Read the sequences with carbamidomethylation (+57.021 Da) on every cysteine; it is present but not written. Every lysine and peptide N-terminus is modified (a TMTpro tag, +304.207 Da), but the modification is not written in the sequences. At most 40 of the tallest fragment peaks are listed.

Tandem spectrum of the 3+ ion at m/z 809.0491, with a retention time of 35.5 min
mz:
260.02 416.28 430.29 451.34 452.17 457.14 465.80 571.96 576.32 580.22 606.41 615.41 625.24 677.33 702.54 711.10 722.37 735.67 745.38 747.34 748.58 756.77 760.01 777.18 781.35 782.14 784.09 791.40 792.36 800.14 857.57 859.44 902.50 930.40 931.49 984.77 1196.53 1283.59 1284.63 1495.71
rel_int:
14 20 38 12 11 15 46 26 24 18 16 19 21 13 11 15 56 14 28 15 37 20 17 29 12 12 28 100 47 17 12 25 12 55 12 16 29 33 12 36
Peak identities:
457.14 y4
625.24 y6 +PA
1196.53 y12
1283.59 y13 +S
1495.71 y15 +PD
748.58 y15^2
784.09 y16^2 +A
722.37 b5
859.44 b6 +H
430.29 b6^2
930.40 b7 +A
465.80 b7^2
571.96 b9^2 +PD
615.41 b10^2 +S
735.67 b13^2 +PSG
857.57 b15^2 +EN
984.77 b18^2 +SPA
791.40 b14-H2O^2
902.50 a7
931.49 b7+i
1284.63 y13+i
Call: TSGGDHAPDSPSGENSPAPQGR [90%]
PTMs: only the fixed ones; Molecular formula: C92[13C]7H154N30[15N]2O39; Theoretical neutral mass: 2424.1226 Da; Intensity explained: 65%; Protein: Structure-specific endonuclease subunit MUS81 (MUS81, Q96NY9); Protein positions: 86-107; Protein's organism: Homo sapiens; Order taken from the database: T1-D5, P8-D9, P11-G13, E14-N15, P17-A18, P19-R22

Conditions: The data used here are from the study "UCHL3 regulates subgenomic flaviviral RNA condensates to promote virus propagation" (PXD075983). The specimen is from Homo sapiens. The sample: strain: HEK293; material: streptavidin pulldown of cell lysate; extract: biotinylated proteins (BASU proximity labelling, streptavidin enrichment); mixed conditions: ZIKV sfRNA-BoxB or control RNA motif, Zika virus or mock infection. Protease used: trypsin. Peptides were fragmented with CID and the spectra were recorded on Q Exactive HF. Expect fragment mass errors of up to 0.5 m/z.